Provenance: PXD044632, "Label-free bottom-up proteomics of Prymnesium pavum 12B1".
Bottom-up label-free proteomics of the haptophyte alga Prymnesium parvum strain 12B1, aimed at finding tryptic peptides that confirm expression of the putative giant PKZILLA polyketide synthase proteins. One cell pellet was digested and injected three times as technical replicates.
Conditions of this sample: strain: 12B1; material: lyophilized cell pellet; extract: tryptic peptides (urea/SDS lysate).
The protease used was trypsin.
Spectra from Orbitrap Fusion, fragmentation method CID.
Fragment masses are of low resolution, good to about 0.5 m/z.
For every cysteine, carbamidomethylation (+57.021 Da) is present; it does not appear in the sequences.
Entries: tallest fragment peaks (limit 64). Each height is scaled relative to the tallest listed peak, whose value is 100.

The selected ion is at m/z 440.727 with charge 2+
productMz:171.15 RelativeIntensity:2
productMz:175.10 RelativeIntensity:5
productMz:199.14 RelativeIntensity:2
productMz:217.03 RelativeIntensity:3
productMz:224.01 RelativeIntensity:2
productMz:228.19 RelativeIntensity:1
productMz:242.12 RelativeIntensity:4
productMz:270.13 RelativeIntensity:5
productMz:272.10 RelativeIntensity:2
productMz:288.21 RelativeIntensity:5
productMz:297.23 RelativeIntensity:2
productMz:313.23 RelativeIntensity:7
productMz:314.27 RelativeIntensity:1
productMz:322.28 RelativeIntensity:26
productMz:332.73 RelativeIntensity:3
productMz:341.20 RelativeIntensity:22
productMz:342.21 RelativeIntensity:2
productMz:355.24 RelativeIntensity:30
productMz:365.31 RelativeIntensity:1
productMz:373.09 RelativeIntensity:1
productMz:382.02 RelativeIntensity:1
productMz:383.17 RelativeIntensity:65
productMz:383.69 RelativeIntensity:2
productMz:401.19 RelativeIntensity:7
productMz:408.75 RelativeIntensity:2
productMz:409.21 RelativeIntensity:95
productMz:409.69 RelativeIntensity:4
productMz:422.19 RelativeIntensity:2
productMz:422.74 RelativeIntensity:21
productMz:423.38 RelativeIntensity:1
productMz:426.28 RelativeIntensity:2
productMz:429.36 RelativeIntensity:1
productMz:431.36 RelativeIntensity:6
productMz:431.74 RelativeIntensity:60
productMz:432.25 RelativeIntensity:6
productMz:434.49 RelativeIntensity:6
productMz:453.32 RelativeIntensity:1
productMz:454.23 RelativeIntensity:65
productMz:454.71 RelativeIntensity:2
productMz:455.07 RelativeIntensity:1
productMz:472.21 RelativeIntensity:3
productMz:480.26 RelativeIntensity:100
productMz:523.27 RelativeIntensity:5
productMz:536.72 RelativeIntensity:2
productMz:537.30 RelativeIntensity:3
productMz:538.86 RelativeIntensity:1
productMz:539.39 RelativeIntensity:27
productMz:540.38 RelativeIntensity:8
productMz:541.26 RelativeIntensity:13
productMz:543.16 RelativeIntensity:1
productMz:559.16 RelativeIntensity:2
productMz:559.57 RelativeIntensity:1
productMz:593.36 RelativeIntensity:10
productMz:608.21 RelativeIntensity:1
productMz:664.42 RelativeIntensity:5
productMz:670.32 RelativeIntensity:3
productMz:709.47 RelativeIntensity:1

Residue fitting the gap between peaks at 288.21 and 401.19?
They sit 112.98 apart, and that matches leucine or isoleucine (L/I) (residue mass 113.08).

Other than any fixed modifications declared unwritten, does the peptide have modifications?
No, none to report.

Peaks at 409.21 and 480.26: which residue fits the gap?
The two peaks differ by 71.05; this matches alanine (A), residue mass 71.04.

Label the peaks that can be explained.
175.10 y1, 322.28 y2, 409.21 y3, 480.26 y4, 593.36 y5, 297.23 y5(2+), 664.42 y6, 332.73 y6(2+), 217.03 b2, 288.21 b3, 401.19 b4, 472.21 b5, 270.13 b3-H2O, 383.17 b4-H2O, 454.23 b5-H2O, 541.26 b6-H2O, 431.74 precursor-H2O(2+)

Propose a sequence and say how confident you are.
- ESALASFR | confident, 99%

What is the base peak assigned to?
Peak m/z 480.26 -> y4: the last 4 residues (ASFR), charge 1+.

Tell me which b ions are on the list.
b2, b3, b4 and b5.

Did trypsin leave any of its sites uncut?
No missed cleavages.